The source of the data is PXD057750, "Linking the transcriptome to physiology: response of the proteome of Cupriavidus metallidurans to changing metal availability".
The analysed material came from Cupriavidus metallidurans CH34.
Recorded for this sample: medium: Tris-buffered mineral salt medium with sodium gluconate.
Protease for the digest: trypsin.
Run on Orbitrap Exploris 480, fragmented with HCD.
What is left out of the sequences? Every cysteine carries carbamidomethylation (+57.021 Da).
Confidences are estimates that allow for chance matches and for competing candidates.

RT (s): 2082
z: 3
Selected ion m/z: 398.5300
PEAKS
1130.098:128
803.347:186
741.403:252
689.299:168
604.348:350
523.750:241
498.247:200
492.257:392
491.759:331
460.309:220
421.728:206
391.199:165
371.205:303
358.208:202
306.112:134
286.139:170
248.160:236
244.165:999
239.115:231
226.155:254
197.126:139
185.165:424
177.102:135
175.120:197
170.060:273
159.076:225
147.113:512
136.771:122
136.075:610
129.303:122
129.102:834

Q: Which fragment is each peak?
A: y1+ at 147.113, y2+ at 244.165, y3+ at 358.208, y5+ at 604.348, y6+ at 741.403, y6++ at 371.205, y7++ at 421.728, y1-H2O+ at 129.102, y2-H2O+ at 226.155, a2+ at 177.102, int GM[Oxidation]T at 306.112, int HFVN at 498.247

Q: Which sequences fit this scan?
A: {"FGM[Oxidation]THFVNPK": 0.99}

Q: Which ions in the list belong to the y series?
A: y1, y2, y3, y5, y6 and y7.